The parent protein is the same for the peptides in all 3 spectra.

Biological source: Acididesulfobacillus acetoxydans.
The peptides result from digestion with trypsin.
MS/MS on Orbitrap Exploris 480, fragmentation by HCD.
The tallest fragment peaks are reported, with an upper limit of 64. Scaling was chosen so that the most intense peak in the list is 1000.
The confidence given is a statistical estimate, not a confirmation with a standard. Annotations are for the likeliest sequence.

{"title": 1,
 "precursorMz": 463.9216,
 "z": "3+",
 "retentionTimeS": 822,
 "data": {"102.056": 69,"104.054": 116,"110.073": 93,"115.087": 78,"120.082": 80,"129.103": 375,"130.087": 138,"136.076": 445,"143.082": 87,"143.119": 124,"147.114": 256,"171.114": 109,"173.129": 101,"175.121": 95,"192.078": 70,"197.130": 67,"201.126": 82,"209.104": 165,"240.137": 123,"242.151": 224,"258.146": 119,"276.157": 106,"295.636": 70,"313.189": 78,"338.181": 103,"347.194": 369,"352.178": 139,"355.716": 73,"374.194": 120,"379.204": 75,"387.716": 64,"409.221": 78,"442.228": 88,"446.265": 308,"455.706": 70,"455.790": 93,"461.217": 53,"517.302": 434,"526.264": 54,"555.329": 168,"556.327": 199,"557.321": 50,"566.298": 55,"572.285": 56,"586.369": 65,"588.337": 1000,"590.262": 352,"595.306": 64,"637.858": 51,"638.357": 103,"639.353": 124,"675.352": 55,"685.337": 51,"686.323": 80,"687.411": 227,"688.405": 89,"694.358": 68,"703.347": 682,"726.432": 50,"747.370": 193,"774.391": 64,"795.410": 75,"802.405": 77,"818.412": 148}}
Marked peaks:
- y1, 147.11
- y2, 276.16
- y3, 347.19
- y4, 446.27
- y5, 517.30
- y6, 588.34
- y7, 687.41
- b4, 461.22
- b5, 590.26
- b5++, 295.64
- b6, 703.35
- b6++, 352.18
- y1-H2O, 129.10
- y1-NH3, 130.09
- y2-H2O, 258.15
- y11-NH3++, 556.33
- b5-CH4SO, 526.26
- b6-CH4SO, 639.35
- b6-H2O, 685.34
- b6-NH3, 686.32
- a6, 675.35
- internal AA-CO, 115.09
- internal AA, 143.08
- internal VA-CO, 143.12
- internal VA, 171.11
- internal VAA, 242.15
- internal AAVA, 313.19
- imm. E, 102.06
- imm. M, 104.05
ID: M(+15.99)NKAELVAAVAEK
Confidence: very high
Competing matches: none found

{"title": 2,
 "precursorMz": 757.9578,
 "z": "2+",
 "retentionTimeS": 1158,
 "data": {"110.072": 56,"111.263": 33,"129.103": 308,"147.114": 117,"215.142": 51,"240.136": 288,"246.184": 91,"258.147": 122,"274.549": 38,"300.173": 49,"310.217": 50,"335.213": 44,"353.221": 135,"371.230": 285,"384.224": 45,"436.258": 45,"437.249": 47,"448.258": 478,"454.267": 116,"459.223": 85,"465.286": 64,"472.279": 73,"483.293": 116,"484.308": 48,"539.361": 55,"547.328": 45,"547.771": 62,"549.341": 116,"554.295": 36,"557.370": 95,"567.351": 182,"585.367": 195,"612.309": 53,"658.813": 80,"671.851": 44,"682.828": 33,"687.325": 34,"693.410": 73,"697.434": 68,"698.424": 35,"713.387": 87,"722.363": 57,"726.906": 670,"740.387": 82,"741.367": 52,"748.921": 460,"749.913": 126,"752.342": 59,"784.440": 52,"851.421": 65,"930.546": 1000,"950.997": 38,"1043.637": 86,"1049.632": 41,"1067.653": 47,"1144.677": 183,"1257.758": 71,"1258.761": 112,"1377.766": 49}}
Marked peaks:
- y1, 147.11
- y4, 448.26
- y5, 547.33
- y9, 930.55
- y10, 1043.64
- y11, 1144.68
- y12, 1257.76
- b2, 258.15
- b3, 371.23
- b4, 472.28
- b5, 585.37
- b10, 1067.65
- y1-H2O, 129.10
- b2-H2O, 240.14
- b3-H2O, 353.22
- b4-H2O, 454.27
- b5-H2O, 567.35
- b10-H2O, 1049.63
- a5, 557.37
- internal IT, 215.14
- internal PASK, 384.22
- internal PASKV, 483.29
ID: EKITIPASKVPGFK
Confidence: very high
Competing matches: none found

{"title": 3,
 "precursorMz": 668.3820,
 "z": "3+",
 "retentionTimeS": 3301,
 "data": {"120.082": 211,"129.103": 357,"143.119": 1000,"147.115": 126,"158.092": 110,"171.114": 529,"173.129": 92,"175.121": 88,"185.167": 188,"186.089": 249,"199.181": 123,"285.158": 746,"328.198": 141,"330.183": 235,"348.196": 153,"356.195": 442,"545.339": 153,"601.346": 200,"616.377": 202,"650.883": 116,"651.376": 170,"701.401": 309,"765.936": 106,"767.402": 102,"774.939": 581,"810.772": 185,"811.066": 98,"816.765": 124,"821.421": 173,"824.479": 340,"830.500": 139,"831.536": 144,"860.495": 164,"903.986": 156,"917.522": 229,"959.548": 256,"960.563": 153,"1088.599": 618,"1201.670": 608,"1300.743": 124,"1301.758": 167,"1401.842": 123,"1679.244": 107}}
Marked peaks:
- y1, 175.12
- y4, 545.34
- y5, 616.38
- y7, 830.50
- y8, 959.55
- y9, 1088.60
- y10, 1201.67
- y10++, 601.35
- y11, 1300.74
- y11++, 650.88
- y12++, 701.40
- y13++, 774.94
- y14++, 824.48
- b2, 171.11
- b3, 285.16
- b4, 356.20
- y1-NH3, 158.09
- y13-H2O++, 765.94
- a2, 143.12
- a4, 328.20
- internal NA, 186.09
- internal VFT-H2O, 330.18
- internal VFT, 348.20
- imm. F, 120.08
ID: AVNAVFTVIEETLAKLER
Confidence: very high
Competing matches: none found

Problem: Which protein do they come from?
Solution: Bacterial DNA-binding protein (DEACI_0534, A0A8S0X396).

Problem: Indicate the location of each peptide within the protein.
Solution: MNKAELVAAVAEK (1-13), AVNAVFTVIEETLAKLER (24-41), EKITIPASKVPGFK (67-80).

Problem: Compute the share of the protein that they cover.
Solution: 45 of 91 residues; coverage 49%.